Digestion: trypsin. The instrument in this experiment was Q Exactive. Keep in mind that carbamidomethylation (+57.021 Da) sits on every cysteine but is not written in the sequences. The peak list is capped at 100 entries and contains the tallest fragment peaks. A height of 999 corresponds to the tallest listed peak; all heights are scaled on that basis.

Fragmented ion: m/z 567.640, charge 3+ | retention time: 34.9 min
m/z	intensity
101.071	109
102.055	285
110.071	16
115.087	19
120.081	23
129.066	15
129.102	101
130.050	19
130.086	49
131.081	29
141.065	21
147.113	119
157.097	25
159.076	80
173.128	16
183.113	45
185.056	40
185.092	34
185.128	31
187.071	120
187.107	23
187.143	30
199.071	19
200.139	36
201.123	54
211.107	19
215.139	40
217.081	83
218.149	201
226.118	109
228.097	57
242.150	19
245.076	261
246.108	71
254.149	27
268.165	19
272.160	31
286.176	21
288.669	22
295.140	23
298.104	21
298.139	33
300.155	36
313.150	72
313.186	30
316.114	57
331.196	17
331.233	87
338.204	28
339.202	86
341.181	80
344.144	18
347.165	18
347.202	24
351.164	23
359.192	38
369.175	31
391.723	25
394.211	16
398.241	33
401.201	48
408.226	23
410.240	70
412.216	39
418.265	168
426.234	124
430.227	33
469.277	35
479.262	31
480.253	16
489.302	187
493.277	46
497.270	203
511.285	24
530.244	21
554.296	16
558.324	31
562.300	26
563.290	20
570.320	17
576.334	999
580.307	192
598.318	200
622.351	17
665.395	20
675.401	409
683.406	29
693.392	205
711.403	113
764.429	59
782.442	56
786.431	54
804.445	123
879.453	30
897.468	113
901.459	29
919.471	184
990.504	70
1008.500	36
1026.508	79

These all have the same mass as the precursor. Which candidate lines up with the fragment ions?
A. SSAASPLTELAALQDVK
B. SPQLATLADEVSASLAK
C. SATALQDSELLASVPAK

Best fit: B

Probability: 0.99
Peak annotations:
* 576.334 = y6
* 675.401 = y7
* 102.055 = imm E
* 245.076 = internal-DE
* 693.392 = b7-H2O
* 497.270 = b5
* 218.149 = y2
* 598.318 = b6
* 580.307 = b6-H2O
* 489.302 = y5
* 919.471 = y9
* 418.265 = y4
* 426.234 = b4
* 804.445 = y8
* 187.071 = internal-AD
* 147.113 = y1
* 897.468 = b9
* 711.403 = b7
* 101.071 = imm Q
* 226.118 = internal-PQ
* 129.102 = y1-H2O
* 331.233 = y3
* 339.202 = internal-PQL
* 217.081 = internal-DE-CO
* 159.076 = internal-SA
* 1026.508 = b10
* 313.150 = b3
* 246.108 = internal-SAS
* 990.504 = y10
* 410.240 = internal-PQLA
* 764.429 = b8-H2O
* 228.097 = internal-SAS-H2O
* 316.114 = internal-ADE
* 782.442 = b8
* 201.123 = y2-NH3
* 786.431 = y8-H2O
* 130.086 = y1-NH3
* 401.201 = internal-TLAD
* 215.139 = internal-TL
* 359.192 = internal-SASL
* 300.155 = internal-LAD
* 200.139 = y2-H2O
* 1008.500 = b10-H2O
* 469.277 = a5
* 185.092 = b2
* 398.241 = a4
* 558.324 = y6-H2O
* 479.262 = b5-H2O
* 185.128 = internal-LA
* 272.160 = internal-ASL
* 879.453 = b9-H2O
* 187.143 = internal-TL-CO
* 313.186 = internal-QLA
* 131.081 = internal-SA-CO
* 683.406 = a7
* 901.459 = y9-H2O
* 338.204 = y7++
* 254.149 = internal-ASL-H2O
* 157.097 = a2
* 511.285 = internal-PQLAT
* 295.140 = b3-H2O
* 187.107 = internal-VS
* 408.226 = b4-H2O
* 288.669 = y6++
* 141.065 = internal-SA-H2O
* 286.176 = internal-LAT
* 298.104 = internal-ADE-H2O
* 268.165 = internal-LAT-H2O
* 242.150 = internal-QL
* 344.144 = internal-DEV
* 570.320 = a6
* 394.211 = y8-NH3++